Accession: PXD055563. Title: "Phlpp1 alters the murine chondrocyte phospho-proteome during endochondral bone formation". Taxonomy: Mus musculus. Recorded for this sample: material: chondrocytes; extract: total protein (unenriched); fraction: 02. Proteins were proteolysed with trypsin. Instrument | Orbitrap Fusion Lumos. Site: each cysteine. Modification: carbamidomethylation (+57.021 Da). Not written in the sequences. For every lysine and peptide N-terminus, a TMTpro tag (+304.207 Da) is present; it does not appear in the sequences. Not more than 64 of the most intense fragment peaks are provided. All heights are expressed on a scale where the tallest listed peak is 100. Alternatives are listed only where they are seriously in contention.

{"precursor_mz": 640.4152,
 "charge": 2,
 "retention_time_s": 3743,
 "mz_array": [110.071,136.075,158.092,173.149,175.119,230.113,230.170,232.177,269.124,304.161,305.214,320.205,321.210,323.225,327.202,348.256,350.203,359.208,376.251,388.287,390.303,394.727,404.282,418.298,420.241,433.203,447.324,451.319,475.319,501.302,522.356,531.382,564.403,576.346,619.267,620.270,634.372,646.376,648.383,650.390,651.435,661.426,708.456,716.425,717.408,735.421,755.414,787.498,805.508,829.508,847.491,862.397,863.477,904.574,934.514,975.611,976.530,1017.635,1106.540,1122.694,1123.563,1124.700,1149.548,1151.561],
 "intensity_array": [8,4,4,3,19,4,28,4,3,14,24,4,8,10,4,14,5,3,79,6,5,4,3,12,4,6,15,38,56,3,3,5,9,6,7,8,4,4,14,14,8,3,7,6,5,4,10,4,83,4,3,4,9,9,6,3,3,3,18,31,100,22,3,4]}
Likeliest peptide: AVPGSLK [moderate, 75%] / AVPGSIK [very weak, 20%]
Matched peaks under the best match: y1 +K (451.319), y2 +L (564.403), y3 +S (651.435), y4 +G (708.456), y5 +P (805.508), y6 +V (904.574), b1 +A (376.251), b2 +V (475.319), b5 +PGS (716.425), b6 +L (829.508), y5-H2O (787.498), a1 (348.256), a2 (447.324), cleaved tag (305.214)